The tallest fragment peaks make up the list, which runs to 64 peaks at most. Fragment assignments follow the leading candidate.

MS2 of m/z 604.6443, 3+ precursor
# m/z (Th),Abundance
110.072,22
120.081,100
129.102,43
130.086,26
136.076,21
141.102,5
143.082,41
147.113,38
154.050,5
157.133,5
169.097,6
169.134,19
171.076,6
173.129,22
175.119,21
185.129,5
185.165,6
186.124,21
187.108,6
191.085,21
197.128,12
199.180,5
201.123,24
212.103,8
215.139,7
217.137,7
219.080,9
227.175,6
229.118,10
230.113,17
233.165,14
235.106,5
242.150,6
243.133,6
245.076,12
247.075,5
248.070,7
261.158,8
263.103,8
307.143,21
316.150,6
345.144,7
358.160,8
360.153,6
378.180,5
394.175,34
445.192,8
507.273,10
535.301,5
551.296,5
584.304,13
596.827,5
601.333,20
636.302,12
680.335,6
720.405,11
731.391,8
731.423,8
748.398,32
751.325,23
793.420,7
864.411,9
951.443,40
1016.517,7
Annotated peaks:
  147.113 y1 +K
  307.143 y2 +C[Carbamidomethyl]
  394.175 y3 +S
  636.302 y5 +EL
  751.325 y6 +D
  864.411 y7 +L
  951.443 y8 +S
  601.333 b6
  748.398 b7 +F
  129.102 y1-H2O
  130.086 y1-NH3
  584.304 b6-NH3
  720.405 a7
  316.150 internal SLD
  358.160 internal LDE
  360.153 internal TSGN
  445.192 internal SLDE
  120.081 imm F
Peptide matches:
1. KITSGNFISLDELSC[Carbamidomethyl]K (99%)
Mods: carbamidomethylation on C15 | Molecular formula: C78H130N20O27S | Calculated monoisotopic mass: 1810.9135 Da | Mass error: -1.3 ppm | Intensity explained: 48% | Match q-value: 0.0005 | Measured neutral mass: 1810.911 Da | Order taken from the database: K1-N6, E12-L13

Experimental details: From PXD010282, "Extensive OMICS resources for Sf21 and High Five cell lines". The study's record names Spodoptera frugiperda and Trichoplusia ni. The sample: strain: Sf21; material: cells; extract: tryptic peptides, high pH reversed-phase prefractionated; method: MaxQuant Andromeda peak list, HCD FTMS. The digesting enzyme was trypsin. Peaks come from MaxQuant's processed lists, in which most multiply charged fragments are given as 1+.